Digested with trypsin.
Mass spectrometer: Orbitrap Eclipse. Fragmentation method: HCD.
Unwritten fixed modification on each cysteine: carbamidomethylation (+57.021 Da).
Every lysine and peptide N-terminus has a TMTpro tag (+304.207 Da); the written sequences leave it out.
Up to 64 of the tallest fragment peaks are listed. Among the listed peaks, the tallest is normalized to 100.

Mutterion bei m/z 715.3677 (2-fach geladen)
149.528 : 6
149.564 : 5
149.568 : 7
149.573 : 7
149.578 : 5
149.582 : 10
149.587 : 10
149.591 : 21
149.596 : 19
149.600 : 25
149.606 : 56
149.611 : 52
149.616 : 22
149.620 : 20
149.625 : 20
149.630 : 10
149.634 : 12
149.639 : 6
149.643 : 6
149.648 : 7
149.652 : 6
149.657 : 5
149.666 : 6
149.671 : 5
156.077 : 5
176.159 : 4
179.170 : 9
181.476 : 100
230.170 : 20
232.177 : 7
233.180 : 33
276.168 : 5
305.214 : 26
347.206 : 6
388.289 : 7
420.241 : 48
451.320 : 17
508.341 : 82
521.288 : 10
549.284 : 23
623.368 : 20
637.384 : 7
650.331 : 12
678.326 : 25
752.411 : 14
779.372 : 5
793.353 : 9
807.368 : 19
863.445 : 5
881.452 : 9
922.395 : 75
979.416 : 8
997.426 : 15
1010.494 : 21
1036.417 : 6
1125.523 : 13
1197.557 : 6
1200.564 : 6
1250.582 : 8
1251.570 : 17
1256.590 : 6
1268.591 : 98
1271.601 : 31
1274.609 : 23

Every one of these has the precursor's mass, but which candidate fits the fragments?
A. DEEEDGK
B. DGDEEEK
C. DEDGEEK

Option: A; peptide: DEEEDGK. Matched ions (b and y): 12 for A, 4 for B and 6 for C.

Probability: 99%
Identified fragments: y(2) 508.341; b(5) 922.395; b(1) 420.241; whole tag 305.214; b(3) 678.326; b(2) 549.284; y(6) 1010.494; y(3) 623.368; b(4) 807.368; y(1) 451.320; y(4) 752.411; a(3) 650.331; a(2) 521.288; y(5) 881.452; b(6) 979.416; y(5)-H2O 863.445; a(4) 779.372